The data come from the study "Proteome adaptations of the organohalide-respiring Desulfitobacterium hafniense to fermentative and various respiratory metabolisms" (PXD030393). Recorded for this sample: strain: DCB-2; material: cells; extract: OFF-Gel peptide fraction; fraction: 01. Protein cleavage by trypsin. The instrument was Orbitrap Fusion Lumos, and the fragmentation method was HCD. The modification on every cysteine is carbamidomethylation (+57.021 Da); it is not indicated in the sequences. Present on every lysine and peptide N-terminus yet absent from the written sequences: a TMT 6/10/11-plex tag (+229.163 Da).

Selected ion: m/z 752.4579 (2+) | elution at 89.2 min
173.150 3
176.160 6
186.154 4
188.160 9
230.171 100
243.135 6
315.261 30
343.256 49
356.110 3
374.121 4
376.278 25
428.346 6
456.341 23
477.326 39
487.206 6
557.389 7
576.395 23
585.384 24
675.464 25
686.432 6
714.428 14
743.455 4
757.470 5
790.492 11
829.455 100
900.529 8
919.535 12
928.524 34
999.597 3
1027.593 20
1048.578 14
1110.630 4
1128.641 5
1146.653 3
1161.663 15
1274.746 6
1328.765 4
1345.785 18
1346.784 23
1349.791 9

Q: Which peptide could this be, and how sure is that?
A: LLEEDVVTK (high, 99%)

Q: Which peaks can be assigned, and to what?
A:
376.28 y1
477.33 y2
576.40 y3
675.46 y4
790.49 y5
919.54 y6
1048.58 y7
1161.66 y8
343.26 b1
456.34 b2
585.38 b3
714.43 b4
829.46 b5
928.52 b6
1027.59 b7
1128.64 b8
1110.63 b8-H2O
315.26 a1
428.35 a2
557.39 a3
686.43 a4
900.53 a6
999.60 a7
743.46 parent-H2O^2
243.14 internal LE
356.11 internal EED-H2O
374.12 internal EED
487.21 internal LEED
230.17 whole tag

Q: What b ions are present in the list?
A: b1, b2, b3, b4, b5, b6, b7 and b8.

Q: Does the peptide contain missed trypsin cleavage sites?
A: Missed sites: 0.